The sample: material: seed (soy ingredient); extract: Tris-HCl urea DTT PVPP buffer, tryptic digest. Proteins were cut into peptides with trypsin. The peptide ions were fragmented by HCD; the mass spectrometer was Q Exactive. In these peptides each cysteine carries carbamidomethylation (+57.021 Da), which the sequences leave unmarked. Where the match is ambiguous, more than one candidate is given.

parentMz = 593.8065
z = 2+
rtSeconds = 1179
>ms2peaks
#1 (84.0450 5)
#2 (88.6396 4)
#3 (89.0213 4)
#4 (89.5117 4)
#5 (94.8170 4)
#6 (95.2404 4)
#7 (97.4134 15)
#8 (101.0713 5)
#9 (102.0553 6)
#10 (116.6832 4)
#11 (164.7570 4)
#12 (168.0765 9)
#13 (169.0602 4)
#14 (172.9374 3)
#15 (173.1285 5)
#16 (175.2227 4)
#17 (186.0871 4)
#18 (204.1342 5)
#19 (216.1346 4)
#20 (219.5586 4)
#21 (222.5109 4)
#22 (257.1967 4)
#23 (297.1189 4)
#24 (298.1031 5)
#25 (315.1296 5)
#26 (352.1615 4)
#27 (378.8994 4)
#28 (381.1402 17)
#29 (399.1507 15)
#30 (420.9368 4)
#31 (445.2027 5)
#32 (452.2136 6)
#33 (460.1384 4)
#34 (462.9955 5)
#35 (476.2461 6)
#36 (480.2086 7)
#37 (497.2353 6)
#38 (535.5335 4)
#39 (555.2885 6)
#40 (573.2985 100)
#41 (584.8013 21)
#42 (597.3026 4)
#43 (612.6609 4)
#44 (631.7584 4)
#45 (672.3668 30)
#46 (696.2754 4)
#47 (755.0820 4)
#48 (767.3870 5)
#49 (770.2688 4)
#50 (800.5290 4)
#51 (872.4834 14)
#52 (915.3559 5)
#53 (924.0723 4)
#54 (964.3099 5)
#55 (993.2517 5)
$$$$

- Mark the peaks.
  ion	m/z
y2 +GK	204.1342
y6	476.2461
y7 +P	573.2985
y8 +V	672.3668
y10 +TV	872.4834
b2 +QG	186.0871
b3 +E	315.1296
y7-H2O	555.2885
b2-H2O	168.0765
b2-NH3	169.0602
b3-H2O	297.1189
b3-NH3	298.1031
b4-NH3	399.1507
b5-H2O	497.2353
a1	101.0713
precursor-H2O++	584.8013
imm. E-H2O	84.0450
imm. E	102.0553

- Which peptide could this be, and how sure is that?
  #1 QGETVVPGGTGGK (very strong, 99%)

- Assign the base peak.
  Peak at m/z 573.2985, assigned y7: the last 7 residues (PGGTGGK), charge 1+.

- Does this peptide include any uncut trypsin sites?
  Zero missed sites.

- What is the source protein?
  Protein SLE2 (SLE2, I1JLC8), residues 17 to 29; number of other genes with the same peptide: 2.

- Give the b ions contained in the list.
  b2 and b3.